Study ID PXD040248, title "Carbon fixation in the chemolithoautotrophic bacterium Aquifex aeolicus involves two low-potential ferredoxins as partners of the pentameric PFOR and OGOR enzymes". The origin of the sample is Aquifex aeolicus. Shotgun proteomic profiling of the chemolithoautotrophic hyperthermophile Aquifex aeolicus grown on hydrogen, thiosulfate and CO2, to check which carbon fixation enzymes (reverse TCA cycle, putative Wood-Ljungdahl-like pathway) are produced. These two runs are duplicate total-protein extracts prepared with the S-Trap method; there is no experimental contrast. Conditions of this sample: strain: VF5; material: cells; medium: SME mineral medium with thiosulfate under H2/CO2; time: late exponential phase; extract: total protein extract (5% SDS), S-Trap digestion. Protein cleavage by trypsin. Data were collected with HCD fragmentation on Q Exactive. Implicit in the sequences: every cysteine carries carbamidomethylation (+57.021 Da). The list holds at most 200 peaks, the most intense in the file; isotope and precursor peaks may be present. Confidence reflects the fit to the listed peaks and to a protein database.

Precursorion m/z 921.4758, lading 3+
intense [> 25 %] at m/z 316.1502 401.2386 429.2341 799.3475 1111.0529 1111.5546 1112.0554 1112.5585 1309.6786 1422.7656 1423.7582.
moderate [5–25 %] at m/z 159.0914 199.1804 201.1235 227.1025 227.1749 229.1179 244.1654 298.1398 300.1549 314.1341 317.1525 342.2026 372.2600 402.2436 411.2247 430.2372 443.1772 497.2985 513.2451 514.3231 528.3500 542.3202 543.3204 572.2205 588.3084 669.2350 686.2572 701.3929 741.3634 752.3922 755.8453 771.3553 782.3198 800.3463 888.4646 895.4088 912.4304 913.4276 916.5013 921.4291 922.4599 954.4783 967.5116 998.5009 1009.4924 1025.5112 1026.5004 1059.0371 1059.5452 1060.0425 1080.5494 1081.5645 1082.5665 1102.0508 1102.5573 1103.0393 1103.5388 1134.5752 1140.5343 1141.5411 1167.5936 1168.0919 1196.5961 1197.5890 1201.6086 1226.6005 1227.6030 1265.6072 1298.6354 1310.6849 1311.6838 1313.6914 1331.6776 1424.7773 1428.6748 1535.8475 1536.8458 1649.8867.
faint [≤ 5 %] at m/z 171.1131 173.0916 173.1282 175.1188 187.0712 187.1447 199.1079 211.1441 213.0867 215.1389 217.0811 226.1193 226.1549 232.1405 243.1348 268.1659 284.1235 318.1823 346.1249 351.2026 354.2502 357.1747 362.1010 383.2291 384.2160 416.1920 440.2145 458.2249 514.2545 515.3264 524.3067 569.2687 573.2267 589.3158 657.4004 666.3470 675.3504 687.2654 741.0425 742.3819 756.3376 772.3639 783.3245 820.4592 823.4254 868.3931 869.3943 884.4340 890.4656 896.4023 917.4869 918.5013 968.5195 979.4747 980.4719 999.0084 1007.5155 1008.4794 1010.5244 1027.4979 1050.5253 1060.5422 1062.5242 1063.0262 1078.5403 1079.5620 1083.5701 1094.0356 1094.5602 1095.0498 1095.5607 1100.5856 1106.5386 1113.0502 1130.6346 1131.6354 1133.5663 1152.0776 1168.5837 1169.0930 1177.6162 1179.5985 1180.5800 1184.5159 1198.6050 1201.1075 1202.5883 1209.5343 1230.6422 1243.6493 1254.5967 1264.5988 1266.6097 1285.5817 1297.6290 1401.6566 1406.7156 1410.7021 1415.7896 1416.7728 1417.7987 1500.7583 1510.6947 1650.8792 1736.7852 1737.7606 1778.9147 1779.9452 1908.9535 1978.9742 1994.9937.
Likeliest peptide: LSDLIPESEENIILDNFYEGVKPK (99%)
Modifications: none
Formula: C125H196N28O42
Theoretical neutral mass: 2761.4062 Da
Precursor mass error: -0.2 ppm
Cleavages seen: 17 of 23
Protein: Ribosomal RNA small subunit methyltransferase E (rsmE, O66552)
Organism: Aquifex aeolicus
Order not shown by the fragments: L1-S2, S8-E9, N16-F17, Y18-E19, G20-V21, P23-K24
Fragment annotation: 173.1282 a2; 187.0712 int. EG; 199.1079 int. PE-CO; 199.1804 int. LI-CO; 201.1235 b2; 211.1441 int. IP; 217.0811 int. ES; 226.1549 y2-H2O; 227.1025 int. PE; 227.1749 int. LI; 229.1179 int. DL; 244.1654 y2; 298.1398 b3-H2O; 314.1341 int. PES; 316.1502 b3; 317.1525 b3 isotope; 342.2026 int. DLI; 346.1249 int. ESE; 354.2502 y3-H2O; 357.1747 int. ENI; 372.2600 y3; 401.2386 a4; 402.2436 a4 isotope; 411.2247 b4-H2O; 429.2341 b4; 430.2372 b4 isotope; 443.1772 int. PESE; 514.3231 a5; 515.3264 a5 isotope; 524.3067 b5-H2O; 528.3500 y5; 542.3202 b5; 543.3204 b5 isotope; 572.2205 int. PESEE; 573.2267 int. PESEE isotope; 686.2572 int. PESEEN; 687.2654 int. PESEEN isotope; 820.4592 y7; 1062.5242 y18++; 1063.0262 y18++ isotope; 1081.5645 y9; 1082.5665 y9 isotope; 1083.5701 y9 2nd isotope; 1102.0508 y19-H2O++; 1102.5573 y19-H2O++ isotope; 1111.0529 y19++; 1111.5546 y19++ isotope; 1112.0554 y19++ 2nd isotope; 1112.5585 y19++ 3rd isotope; 1167.5936 y20++; 1168.0919 y20++ isotope; 1168.5837 y20++ 2nd isotope; 1169.0930 y20++ 3rd isotope; 1196.5961 y10; 1197.5890 y10 isotope; 1309.6786 y11; 1310.6849 y11 isotope; 1311.6838 y11 2nd isotope; 1422.7656 y12; 1423.7582 y12 isotope; 1535.8475 y13; 1536.8458 y13 isotope; 1649.8867 y14; 1650.8792 y14 isotope; 1778.9147 y15; 1994.9937 y17